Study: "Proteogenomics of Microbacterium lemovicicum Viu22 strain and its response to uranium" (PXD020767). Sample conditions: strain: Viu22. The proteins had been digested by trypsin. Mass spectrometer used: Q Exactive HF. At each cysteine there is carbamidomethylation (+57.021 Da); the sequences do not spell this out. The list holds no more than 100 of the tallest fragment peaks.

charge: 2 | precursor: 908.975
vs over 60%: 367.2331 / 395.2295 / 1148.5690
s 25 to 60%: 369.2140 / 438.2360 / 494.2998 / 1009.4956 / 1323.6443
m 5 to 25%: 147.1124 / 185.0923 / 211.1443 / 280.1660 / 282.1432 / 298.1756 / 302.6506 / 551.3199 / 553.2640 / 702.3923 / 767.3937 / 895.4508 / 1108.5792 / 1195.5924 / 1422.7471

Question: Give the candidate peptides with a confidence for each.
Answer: (pyro)-QVAIVGASVNGATLDGSFK (0.99)

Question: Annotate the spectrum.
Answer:
y1 147.1124
y4 438.2360
y5 553.2640
y7 767.3937
y9 895.4508
y10 1009.4956
y11 1108.5792
y12 1195.5924
y14 1323.6443
y15 1422.7471
b3 282.1432
b4 395.2295
b5 494.2998
b6 551.3199
a4 367.2331

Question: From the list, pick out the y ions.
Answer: y1, y4, y5, y7, y9, y10, y11, y12, y14 and y15.